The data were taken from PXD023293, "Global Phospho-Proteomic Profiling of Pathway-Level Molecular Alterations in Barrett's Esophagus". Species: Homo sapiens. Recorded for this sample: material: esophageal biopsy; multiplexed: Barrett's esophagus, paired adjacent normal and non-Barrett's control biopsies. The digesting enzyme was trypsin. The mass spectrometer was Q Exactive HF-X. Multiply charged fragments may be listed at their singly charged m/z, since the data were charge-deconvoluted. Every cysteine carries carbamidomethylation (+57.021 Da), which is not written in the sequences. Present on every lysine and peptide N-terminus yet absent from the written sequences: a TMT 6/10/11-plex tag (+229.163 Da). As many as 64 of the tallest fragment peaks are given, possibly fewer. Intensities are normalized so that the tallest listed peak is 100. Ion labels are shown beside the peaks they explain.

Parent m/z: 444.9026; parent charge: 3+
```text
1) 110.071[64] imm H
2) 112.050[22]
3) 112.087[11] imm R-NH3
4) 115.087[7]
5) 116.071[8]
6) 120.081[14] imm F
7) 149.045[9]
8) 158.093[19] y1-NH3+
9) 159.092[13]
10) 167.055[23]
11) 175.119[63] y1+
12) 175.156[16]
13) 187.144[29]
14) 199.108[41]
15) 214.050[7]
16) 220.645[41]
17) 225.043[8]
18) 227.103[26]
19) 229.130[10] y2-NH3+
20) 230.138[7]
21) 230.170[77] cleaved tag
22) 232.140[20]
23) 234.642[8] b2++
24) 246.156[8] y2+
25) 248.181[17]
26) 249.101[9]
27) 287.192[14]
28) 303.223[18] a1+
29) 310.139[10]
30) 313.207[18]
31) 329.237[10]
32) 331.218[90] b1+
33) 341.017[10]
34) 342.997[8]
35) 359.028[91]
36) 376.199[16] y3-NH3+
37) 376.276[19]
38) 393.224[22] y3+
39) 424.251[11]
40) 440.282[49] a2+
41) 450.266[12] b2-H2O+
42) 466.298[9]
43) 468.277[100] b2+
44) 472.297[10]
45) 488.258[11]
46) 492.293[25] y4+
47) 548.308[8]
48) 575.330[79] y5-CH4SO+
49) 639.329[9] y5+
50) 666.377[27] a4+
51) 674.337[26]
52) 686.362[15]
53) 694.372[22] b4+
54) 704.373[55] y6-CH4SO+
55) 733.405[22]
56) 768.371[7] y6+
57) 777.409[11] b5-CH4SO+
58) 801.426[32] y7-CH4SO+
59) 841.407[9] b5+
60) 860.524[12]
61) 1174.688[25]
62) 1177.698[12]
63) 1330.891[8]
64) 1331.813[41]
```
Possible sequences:
1) THPEM[+15.9949]VFAR (high, 99%)
Modified residues: oxidation on M5
Monoisotopic mass: 1331.6859 Da
Mass error: +0.1 ppm
Species: Homo sapiens